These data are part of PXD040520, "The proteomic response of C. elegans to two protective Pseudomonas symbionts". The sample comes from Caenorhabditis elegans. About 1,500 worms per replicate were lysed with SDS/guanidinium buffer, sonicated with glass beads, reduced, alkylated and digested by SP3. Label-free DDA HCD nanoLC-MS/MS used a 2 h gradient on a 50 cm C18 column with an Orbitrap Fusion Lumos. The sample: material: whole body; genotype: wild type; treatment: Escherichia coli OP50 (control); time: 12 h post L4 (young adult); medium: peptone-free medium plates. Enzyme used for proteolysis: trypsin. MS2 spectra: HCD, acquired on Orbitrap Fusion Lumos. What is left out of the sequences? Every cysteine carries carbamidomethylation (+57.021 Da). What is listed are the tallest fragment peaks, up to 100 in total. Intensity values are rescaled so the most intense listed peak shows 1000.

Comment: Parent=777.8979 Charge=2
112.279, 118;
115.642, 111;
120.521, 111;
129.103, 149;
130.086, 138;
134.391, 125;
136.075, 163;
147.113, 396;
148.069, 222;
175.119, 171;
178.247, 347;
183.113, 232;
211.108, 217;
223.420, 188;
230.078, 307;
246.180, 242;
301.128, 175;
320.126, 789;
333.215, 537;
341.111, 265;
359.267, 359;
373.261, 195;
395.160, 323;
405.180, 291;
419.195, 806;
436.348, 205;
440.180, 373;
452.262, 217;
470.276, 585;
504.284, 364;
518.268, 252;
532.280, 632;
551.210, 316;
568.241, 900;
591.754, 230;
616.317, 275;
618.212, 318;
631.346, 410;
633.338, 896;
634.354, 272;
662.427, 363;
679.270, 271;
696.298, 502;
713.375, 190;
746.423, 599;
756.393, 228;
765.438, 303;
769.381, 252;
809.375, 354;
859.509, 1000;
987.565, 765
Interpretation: (pyro)-QVDNQQLLYHSVK 99%
Modified residues: cyclisation to pyroglutamate on the N-terminus | Matched intensity: 55% | Protein match: AP complex subunit beta (apb-1, Q9N4F3) | Protein positions: 899-911 | Organism: Caenorhabditis elegans | Measured neutral mass: 1553.781 Da | Order not fixed by the main ion series: Q1-V2, D3-N4
Annotation: {"y1-H2O": 129.103, "y1-NH3": 130.086, "imm(Y)": 136.075, "y1": 147.113, "a2": 183.113, "b2": 211.108, "int DN": 230.078, "y2": 246.180, "y3": 333.215, "b4": 440.180, "y4-H2O": 452.262, "y4": 470.276, "b5-NH3": 551.210, "b5": 568.241, "y5-NH3": 616.317, "y5": 633.338, "b6-NH3": 679.270, "b6": 696.298, "y12-H2O++": 713.375, "y6": 746.423, "parent-NH3++": 769.381, "b7": 809.375, "y7": 859.509, "y8": 987.565}